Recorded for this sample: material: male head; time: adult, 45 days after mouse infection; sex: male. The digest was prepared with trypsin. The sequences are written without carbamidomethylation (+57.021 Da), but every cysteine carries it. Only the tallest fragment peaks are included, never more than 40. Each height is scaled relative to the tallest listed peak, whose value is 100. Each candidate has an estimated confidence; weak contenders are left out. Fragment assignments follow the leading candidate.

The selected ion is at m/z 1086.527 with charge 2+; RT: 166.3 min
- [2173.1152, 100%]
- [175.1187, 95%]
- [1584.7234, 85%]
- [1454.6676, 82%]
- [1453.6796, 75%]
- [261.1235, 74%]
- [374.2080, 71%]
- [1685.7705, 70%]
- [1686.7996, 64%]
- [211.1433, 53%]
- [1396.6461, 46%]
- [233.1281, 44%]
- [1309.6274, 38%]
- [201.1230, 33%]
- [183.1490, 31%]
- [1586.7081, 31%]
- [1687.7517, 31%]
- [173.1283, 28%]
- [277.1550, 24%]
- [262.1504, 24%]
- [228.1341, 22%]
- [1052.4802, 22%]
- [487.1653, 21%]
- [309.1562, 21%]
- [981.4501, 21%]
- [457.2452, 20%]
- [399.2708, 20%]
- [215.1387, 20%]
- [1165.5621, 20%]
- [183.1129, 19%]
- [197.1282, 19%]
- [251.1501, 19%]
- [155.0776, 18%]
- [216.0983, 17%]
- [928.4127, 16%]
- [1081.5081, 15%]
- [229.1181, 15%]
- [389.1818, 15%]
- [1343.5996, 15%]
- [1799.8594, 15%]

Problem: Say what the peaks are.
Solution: y1 +R 175.1187; y2 +S 262.1504; y8 981.4501; y9 +A 1052.4802; y10 +L 1165.5621; y12 +GS 1309.6274; y13 +S 1396.6461; y14 +G 1453.6796; y15 +M 1584.7234; y16 +T 1685.7705; b2 +LP 211.1433; b3 +Y 374.2080; a2 183.1490; internal SL-CO 173.1283; internal SL-H2O 183.1129; internal IT-H2O 197.1282; internal SL 201.1230; internal IT 215.1387; internal PY-CO 233.1281; internal PY 261.1235; internal YI 277.1550

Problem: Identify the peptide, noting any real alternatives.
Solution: LPYITMGSGSLACMSVLESR (prob. 0.99)